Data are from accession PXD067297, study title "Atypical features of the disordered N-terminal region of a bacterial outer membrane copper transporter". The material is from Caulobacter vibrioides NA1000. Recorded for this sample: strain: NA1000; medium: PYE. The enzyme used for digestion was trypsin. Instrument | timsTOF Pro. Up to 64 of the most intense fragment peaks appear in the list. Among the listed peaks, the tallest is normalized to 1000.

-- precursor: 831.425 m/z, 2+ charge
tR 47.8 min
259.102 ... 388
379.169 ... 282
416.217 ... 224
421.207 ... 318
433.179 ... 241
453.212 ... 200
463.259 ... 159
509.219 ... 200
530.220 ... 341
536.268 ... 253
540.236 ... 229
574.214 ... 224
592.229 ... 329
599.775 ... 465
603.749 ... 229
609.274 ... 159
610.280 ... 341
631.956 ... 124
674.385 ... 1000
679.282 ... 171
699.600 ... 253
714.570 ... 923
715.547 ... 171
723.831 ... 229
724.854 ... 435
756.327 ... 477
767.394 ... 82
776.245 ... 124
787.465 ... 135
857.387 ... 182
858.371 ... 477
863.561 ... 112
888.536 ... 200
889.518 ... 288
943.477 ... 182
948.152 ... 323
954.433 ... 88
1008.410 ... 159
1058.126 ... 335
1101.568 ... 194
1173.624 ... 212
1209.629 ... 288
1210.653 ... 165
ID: (-17.03)-QNVQSSFTLPLTSTR (prob. 90%)
Calculated mass: 1660.8420 Da
Share of listed intensity explained: 27%
Protein: TonB-dependent outer membrane receptor (CCNA_02106, A0A0H3C874)
Organism: Caulobacter vibrioides
Measured neutral mass: 1660.835 Da
Residues the ladder does not order: Q1-Q4, S6-T8, P10-R15
Explained peaks:
| m/z | ion |
|---|---|
| 453.212 | b4 |
| 540.236 | b5 |
| 609.274 | b6-H2O |
| 674.385 | y6 |
| 756.327 | b7-H2O |
| 767.394 | y14-NH3++ |
| 787.465 | y7 |
| 857.387 | b8-H2O |
| 858.371 | b8-NH3 |
| 1209.629 | y11 |